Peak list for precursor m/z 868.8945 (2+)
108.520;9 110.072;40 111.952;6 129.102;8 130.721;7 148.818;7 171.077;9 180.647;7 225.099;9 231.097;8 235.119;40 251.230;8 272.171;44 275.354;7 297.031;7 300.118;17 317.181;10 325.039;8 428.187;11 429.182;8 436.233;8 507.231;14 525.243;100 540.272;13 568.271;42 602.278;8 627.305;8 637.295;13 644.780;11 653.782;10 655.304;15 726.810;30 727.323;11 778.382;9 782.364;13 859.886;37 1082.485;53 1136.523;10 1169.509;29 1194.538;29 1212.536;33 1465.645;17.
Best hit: ETSLHSPSNTSAPHSQG
P(correct): 0.90
Other contenders: nothing close
Mods: none
Elemental formula: C70H109N23O29
Monoisotopic mass: 1735.7762 Da
Mass error: -1.0 ppm
Explained intensity: 66%
Bonds covered: 6 of 16
Protein: Synaptophysin-like protein 1 (SYPL1, Q16563)
Species: Homo sapiens
Stretches of unproven order: E1-T2, S3-L4, P7-A12, H14-G17
Fragment assignments: 428.187 = y4 | 525.243 = y5 | 1082.485 = y11 | 1169.509 = y12 | 653.782 = y13++ | 231.097 = b2 | 568.271 = b5 | 655.304 = b6 | 1212.536 = b12 | 507.231 = y5-H2O | 644.780 = y13-H2O++ | 300.118 = b3-H2O | 637.295 = b6-H2O | 1194.538 = b12-H2O | 627.305 = a6 | 859.886 = p-H2O++ | 225.099 = int HS | 235.119 = int PH | 110.072 = H immonium

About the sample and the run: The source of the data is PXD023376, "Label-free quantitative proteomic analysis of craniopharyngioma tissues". Sampled organism(s): Homo sapiens. Label-free proteomic comparison of the two craniopharyngioma subtypes, adamantinomatous (ACP) and papillary (PCP), using frozen tumor tissue. Six ACP and six PCP tumors were each analysed by single-run LC-MS/MS to find subtype-associated protein changes. The sample: material: tumor tissue; clinical group: adamantinomatous craniopharyngioma. Protease: trypsin. Instrument: Q Exactive Plus, HCD.